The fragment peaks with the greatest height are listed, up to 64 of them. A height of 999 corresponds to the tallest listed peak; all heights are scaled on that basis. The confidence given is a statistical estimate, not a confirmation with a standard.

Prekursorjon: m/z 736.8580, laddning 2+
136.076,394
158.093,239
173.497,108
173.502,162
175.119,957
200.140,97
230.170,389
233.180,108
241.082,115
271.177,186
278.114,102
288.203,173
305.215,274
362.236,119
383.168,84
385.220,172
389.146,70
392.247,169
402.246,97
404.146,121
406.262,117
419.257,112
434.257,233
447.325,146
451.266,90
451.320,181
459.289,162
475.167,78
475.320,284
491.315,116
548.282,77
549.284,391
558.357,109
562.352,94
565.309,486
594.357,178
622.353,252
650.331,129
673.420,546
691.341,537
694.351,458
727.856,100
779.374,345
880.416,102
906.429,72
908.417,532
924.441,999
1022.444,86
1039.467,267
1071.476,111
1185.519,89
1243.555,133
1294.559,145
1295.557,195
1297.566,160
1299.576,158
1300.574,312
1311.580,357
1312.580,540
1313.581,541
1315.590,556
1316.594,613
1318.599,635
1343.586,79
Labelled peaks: 175.119 -> y1 +R | 288.203 -> y2 +L | 402.246 -> y3 +N | 565.309 -> y4 +Y | 694.351 -> y5 +E | 924.441 -> y7 +TE | 1039.467 -> y8 +D | 434.257 -> b1 +(tmtpro)-E | 549.284 -> b2 +D | 650.331 -> b3 +T | 779.374 -> b4 +E | 908.417 -> b5 +E | 1071.476 -> b6 +Y | 1185.519 -> b7 +N | 158.093 -> y1-NH3 | 271.177 -> y2-NH3 | 385.220 -> y3-NH3 | 548.282 -> y4-NH3 | 906.429 -> y7-H2O | 1022.444 -> y8-NH3 | 406.262 -> a1 | 880.416 -> a5 | 727.856 -> precursor-H2O++ | 278.114 -> YN internal | 475.167 -> DTEE internal | 136.076 -> imm Y | 305.215 -> cleaved tag
Possible sequences:
#1 (tmtpro)-EDTEEYNLR [0.90]
PTMs: a TMTpro tag on the N-terminus
Precursor mass error: -6.9 ppm
Intensity explained: 45%
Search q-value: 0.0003
Observed mass: 1471.701 Da

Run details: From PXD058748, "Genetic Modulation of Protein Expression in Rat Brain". The sample was taken from Rattus norvegicus. Sample conditions: material: whole brain. Proteolysis: trypsin. Precursors were fragmented using HCD; instrument: Orbitrap Fusion.